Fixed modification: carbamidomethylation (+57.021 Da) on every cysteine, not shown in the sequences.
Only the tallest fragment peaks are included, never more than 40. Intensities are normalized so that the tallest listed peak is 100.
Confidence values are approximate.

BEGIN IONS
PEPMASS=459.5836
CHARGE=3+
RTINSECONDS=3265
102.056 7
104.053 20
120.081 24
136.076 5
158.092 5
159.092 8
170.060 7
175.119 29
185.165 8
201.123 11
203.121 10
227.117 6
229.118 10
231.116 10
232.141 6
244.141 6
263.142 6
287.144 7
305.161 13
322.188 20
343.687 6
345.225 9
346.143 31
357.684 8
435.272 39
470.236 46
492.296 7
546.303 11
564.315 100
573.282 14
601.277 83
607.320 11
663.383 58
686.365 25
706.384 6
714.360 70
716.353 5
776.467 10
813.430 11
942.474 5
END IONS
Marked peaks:
  175.119 y1 +R
  322.188 y2 +F
  435.272 y3 +L
  564.315 y4 +E
  663.383 y5 +V
  776.467 y6 +L
  244.141 b2 +SR
  470.236 b4 +PE
  601.277 b5 +M
  714.360 b6 +L
  357.684 b6++
  813.430 b7 +V
  942.474 b8 +E
  158.092 y1-NH3
  305.161 y2-NH3
  546.303 y4-H2O
  227.117 b2-NH3
  573.282 a5
  686.365 a6
  201.123 int. VE-CO
  229.118 int. VE
  102.056 imm. E
  104.053 imm. M
  120.081 imm. F
Best match: SRPEMLVELFR (high, 99%)
Molecular formula: C61H101N17O17S | Monoisotopic mass: 1375.7282 Da | Precursor error: +0.6 ppm | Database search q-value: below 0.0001 | Species: Photorhabdus laumondii | Neutral mass: 1375.729 Da

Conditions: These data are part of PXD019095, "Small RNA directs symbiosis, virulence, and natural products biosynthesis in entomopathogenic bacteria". Sample origin: Photorhabdus laumondii. The study examines how the Hfq-dependent small RNA ArcZ controls specialized metabolite production in entomopathogenic bacteria by base-pairing with the mRNA of the repressor HexA. Label-free proteomics of bacterial cell pellets was used alongside transcriptomics to describe the regulon. Cleavage enzyme: trypsin. Tandem mass spectra were obtained on Q Exactive.